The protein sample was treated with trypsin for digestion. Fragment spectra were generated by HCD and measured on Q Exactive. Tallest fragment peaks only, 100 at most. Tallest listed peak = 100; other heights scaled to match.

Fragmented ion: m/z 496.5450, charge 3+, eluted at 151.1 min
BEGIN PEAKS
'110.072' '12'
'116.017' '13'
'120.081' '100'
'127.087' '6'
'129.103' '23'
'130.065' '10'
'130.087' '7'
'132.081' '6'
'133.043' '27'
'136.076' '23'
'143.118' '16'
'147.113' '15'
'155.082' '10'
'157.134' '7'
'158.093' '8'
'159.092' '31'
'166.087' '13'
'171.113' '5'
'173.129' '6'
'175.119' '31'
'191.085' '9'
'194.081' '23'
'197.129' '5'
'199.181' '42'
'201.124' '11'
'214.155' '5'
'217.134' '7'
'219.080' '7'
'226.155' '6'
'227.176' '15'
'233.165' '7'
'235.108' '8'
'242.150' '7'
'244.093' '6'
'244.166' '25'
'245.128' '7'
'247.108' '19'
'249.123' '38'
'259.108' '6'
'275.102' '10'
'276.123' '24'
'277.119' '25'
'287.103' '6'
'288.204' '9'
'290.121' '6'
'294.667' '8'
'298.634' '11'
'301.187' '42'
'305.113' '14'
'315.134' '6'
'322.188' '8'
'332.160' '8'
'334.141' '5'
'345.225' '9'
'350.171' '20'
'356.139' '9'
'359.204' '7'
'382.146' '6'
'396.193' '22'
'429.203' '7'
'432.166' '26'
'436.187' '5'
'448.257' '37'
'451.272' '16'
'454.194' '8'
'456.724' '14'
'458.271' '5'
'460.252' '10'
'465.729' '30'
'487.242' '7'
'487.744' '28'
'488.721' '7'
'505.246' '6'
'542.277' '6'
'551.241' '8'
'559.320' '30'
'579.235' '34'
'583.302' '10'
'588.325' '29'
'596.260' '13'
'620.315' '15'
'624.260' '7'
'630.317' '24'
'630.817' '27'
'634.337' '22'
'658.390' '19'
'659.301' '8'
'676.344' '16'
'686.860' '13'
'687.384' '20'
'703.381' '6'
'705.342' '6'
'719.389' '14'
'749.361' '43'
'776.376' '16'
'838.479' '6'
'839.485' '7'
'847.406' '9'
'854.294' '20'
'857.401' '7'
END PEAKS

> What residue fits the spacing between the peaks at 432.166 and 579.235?
A residue mass of 147.068, that of phenylalanine (F), matches the observed gap of 147.069.

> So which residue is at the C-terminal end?
That is lysine (K).

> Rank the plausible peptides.
C[+57.0215]RDFC[+57.0215]DWFGPK
Conf.: 99%

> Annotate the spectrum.
147.113 → y1
244.166 → y2
301.187 → y3
448.257 → y4
634.337 → y5
749.361 → y6
432.166 → b3
579.235 → b4
290.121 → b4++
854.294 → b6
129.103 → y1-H2O
130.087 → y1-NH3
226.155 → y2-H2O
133.043 → a1
551.241 → a4
120.081 → F immonium
159.092 → W immonium